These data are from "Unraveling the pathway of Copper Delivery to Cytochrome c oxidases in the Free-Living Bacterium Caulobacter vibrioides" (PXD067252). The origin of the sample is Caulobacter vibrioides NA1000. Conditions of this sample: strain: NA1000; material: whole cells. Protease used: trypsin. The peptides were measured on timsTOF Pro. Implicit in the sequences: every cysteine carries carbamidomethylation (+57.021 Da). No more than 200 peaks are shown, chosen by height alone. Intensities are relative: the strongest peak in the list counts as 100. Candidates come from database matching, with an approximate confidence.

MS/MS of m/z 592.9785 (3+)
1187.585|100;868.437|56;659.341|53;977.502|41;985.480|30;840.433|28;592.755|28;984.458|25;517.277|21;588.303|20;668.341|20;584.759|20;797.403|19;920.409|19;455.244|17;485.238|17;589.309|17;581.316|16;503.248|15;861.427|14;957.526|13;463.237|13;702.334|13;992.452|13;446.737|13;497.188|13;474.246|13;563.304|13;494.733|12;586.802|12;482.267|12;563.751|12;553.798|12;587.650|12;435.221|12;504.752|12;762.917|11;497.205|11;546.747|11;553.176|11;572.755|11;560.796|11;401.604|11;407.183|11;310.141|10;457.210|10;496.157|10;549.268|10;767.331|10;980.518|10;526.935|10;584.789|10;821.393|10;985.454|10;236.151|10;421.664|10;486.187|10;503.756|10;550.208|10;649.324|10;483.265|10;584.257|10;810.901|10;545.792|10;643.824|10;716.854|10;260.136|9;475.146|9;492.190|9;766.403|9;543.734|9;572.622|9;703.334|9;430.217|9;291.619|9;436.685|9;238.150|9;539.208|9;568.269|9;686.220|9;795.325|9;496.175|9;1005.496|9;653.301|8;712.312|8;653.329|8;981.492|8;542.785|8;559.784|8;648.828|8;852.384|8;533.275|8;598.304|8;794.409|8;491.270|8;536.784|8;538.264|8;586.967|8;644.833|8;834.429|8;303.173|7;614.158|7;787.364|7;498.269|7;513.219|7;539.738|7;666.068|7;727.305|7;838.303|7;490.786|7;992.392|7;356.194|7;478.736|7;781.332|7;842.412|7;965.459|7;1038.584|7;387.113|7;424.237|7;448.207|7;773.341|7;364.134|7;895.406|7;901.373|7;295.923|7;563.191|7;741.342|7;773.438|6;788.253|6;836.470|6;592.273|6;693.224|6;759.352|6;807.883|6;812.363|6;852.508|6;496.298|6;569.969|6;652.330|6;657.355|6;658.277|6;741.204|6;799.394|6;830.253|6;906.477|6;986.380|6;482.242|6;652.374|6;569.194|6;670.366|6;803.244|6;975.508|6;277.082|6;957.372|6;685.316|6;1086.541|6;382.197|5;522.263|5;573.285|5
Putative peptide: RPDLWEAHLANQQAK
Certainty: 99%
Could also be: none in contention
Calculated mass: 1775.9067 Da; Cleavages seen: 9 of 14; Taxon: Caulobacter vibrioides; Neutral mass: 1775.914 Da; Residues the ladder does not order: P2-L4, Q12-K15
Assignments: y5 = 588.303, y6 = 659.341, y8++ = 455.244, y9 = 980.518, y14++ = 810.901, b4 = 482.267, b5 = 668.341, b8 = 1005.496, b8++ = 503.248, b9++ = 559.784, b11++ = 652.330, y8-NH3++ = 446.737, y9-NH3++ = 482.242, b2-H2O = 236.151, b8-NH3++ = 494.733, parent-H2O+++ = 586.967